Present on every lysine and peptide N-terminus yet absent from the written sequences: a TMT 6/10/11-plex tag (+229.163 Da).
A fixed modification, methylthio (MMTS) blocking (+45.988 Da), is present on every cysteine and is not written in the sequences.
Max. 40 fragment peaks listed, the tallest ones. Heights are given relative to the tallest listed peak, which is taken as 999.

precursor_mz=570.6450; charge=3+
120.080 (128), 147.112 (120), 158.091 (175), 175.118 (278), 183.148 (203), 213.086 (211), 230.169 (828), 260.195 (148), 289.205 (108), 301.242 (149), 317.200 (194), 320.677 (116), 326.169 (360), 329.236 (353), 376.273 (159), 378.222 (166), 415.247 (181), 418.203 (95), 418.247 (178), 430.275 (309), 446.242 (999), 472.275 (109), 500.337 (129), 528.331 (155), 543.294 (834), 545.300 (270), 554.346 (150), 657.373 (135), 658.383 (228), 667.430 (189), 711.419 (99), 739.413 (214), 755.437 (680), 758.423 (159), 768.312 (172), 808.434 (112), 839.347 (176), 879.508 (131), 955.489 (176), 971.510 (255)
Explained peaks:
y1 +R: 175.12
y4 +VVG: 430.28
y5 +D: 545.30
y6 +L: 658.38
y7 +P: 755.44
y7²⁺: 378.22
y9 +SE: 971.51
b1 +S: 317.20
b2 +E: 446.24
b3 +P: 543.29
b5 +PV: 739.41
b7 +SE: 955.49
y1-NH3: 158.09
b6-H2O: 808.43
a1: 289.21
a2: 418.25
a5: 711.42
int(PLD): 326.17
whole tag: 230.17
Likeliest peptide: SEPPVSEPLDVVGR
Chance of being right: 0.99
Modifications: only the fixed ones | Intensity explained: 66% | Backbone bonds with an ion: 9 of 13 | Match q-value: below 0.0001 | Observed mass: 1708.913 Da

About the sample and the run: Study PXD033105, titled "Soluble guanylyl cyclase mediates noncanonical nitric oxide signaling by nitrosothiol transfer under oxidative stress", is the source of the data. Species in the dataset: Mus musculus and Rattus norvegicus. Digestion of the proteins employed trypsin. Spectra from Q Exactive HF.